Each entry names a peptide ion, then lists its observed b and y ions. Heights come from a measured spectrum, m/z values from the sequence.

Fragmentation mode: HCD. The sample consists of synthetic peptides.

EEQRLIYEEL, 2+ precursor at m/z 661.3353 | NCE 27
• 769.4203 ; intensité 100 b6
• 1061.5262 ; intensité 75 b8
• 932.4836 ; intensité 57 b7
• 132.1019 ; intensité 32 y1
• 1190.5688 ; intensité 30 b9
• 261.1445 ; intensité 25 y2
• 259.0925 ; intensité 24 b2
• 553.2504 ; intensité 18 y4
• 656.3362 ; intensité 16 b5
• 531.2667 ; intensité 14 b8^2+
• 390.1871 ; intensité 9 y3
• 466.7455 ; intensité 8 b7^2+
• 543.2521 ; intensité 8 b4
• 595.7880 ; intensité 7 b9^2+
• 1063.5782 ; intensité 7 y8
• 385.2138 ; intensité 3 b6^2+
• 935.5197 ; intensité 3 y7
• 328.6718 ; intensité 2 b5^2+
• 666.3345 ; intensité 1 y5

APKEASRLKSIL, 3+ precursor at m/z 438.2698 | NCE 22
• 572.8561 ; intensité 100 y10^2+
• 591.3537 ; intensité 81 b11^2+
• 621.3824 ; intensité 50 y11^2+
• 132.1019 ; intensité 47 y1
• 508.8086 ; intensité 31 y9^2+
• 491.2956 ; intensité 25 b9^2+
• 534.8116 ; intensité 22 b10^2+
• 169.0972 ; intensité 19 b2
• 444.2873 ; intensité 16 y8^2+
• 245.1860 ; intensité 6 y2
• 427.2481 ; intensité 3 b8^2+

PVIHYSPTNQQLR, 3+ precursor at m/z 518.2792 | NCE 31
• 658.3631 ; intensité 100 y5
• 428.7354 ; intensité 83 y7^2+
• 349.1870 ; intensité 82 b6^2+
• 697.3668 ; intensité 71 b6
• 544.3202 ; intensité 66 y4
• 856.4636 ; intensité 64 y7
• 447.2714 ; intensité 63 b4
• 175.1190 ; intensité 53 y1
• 759.4108 ; intensité 52 y6
• 416.2616 ; intensité 46 y3
• 397.7134 ; intensité 42 b7^2+
• 197.1284 ; intensité 31 b2
• 288.2030 ; intensité 27 y2
• 305.6710 ; intensité 23 b5^2+
• 610.3348 ; intensité 23 b5
• 622.3126 ; intensité 17 y10^2+
• 943.4955 ; intensité 14 y8
• 895.4672 ; intensité 9 b8
• 224.1394 ; intensité 7 b4^2+
• 310.2125 ; intensité 7 b3
• 472.2514 ; intensité 7 y8^2+
• 569.2880 ; intensité 7 b10^2+
• 1106.5588 ; intensité 7 y9
• 505.2587 ; intensité 6 b9^2+
• 1009.5101 ; intensité 5 b9
• 329.6852 ; intensité 4 y5^2+

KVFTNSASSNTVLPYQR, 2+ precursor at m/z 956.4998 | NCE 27
• 563.2936 ; intensité 100 y4
• 676.3777 ; intensité 32 y5
• 1349.7059 ; intensité 32 b13
• 1164.6007 ; intensité 23 y10
• 1236.6219 ; intensité 18 b12
• 1322.6699 ; intensité 18 y12
• 1537.7605 ; intensité 18 y14
• 677.3617 ; intensité 14 b6
• 1077.5687 ; intensité 14 y9
• 1235.6378 ; intensité 14 y11
• 175.1190 ; intensité 9 y1
• 375.2391 ; intensité 9 b3
• 775.4461 ; intensité 9 y6
• 876.4938 ; intensité 9 y7
• 990.5367 ; intensité 9 y8
• 1436.7129 ; intensité 9 y13
• 1684.8290 ; intensité 9 y15
• 748.3988 ; intensité 5 b7